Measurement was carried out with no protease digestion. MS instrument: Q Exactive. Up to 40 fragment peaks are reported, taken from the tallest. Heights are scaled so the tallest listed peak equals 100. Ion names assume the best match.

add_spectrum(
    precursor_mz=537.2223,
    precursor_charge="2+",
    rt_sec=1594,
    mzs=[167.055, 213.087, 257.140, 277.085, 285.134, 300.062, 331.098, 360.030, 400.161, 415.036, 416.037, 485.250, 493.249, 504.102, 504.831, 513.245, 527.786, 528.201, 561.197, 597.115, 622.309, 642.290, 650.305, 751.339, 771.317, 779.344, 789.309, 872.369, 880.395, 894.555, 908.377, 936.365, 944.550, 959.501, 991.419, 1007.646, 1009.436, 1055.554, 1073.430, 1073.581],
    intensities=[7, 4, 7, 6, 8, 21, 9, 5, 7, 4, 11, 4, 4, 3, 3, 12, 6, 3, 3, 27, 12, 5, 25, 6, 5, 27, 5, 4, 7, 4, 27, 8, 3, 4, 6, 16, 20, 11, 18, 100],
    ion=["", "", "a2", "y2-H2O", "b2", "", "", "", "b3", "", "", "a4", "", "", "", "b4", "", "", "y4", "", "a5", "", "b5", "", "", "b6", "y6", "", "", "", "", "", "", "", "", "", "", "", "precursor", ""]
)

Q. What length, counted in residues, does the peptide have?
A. It contains 8 residues.

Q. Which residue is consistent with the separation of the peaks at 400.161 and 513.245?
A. Subtraction gives 113.084, which matches the residue mass of leucine or isoleucine (L/I) (113.084).

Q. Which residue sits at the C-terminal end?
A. Residue: methionine (M).

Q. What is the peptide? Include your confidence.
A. HFDLHEEM(ox)
Assignment confidence: 99%
Next best: none found